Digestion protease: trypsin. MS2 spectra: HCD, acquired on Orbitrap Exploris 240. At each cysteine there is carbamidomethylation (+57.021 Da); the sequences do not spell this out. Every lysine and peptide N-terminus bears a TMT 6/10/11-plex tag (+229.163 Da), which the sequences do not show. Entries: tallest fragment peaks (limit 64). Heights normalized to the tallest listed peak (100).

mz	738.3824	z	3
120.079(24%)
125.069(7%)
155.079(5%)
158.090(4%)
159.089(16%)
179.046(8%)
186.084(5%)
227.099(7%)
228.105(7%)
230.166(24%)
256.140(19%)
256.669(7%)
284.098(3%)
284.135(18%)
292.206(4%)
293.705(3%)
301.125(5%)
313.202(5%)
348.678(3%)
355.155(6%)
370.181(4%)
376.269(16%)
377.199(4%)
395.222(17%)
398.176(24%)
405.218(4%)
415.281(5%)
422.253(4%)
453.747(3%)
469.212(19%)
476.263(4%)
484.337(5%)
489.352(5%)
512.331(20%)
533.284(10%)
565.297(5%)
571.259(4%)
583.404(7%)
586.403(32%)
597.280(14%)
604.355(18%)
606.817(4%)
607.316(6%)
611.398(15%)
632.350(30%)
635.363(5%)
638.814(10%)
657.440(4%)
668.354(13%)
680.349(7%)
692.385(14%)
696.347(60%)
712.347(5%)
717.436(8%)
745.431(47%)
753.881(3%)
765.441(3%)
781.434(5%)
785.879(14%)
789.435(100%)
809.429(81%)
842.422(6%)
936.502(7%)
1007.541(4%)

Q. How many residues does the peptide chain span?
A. It has 15 residues.

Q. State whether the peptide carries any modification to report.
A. Yes. Modification(s): oxidation on M1.

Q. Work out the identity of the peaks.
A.
* 179.05 = y1
* 635.36 = y3
* 692.39 = y4
* 789.44 = y5
* 395.22 = y5(2+)
* 936.50 = y6
* 1007.54 = y7
* 377.20 = b1
* 597.28 = b3
* 696.35 = b4
* 809.43 = b5
* 476.26 = b2-64
* 533.28 = b3-64
* 632.35 = b4-64
* 745.43 = b5-64
* 668.35 = a4
* 781.43 = a5
* 155.08 = internal-PG
* 158.09 = internal-NA-28
* 186.08 = internal-NA
* 256.14 = internal-PW-28
* 284.14 = internal-PW
* 301.13 = internal-WN
* 398.18 = internal-PWN
* 415.28 = internal-GK
* 469.21 = internal-PWNA
* 512.33 = internal-PGK
* 611.40 = internal-PGKV
* 120.08 = Imm-F
* 159.09 = Imm-W
* 230.17 = cleaved tag

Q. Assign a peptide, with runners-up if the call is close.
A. M[+15.9949]YGVLPWNAFPGKVC (confidence 99%)

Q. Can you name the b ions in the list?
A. b1, b3, b4 and b5.

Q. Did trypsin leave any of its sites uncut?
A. The missed-cleavage count is 1, with no cut after K13.

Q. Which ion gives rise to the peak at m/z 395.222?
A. m/z: 395.222 | Ion: y5(2+) | Description: the last 5 residues (PGKVC), charge 2+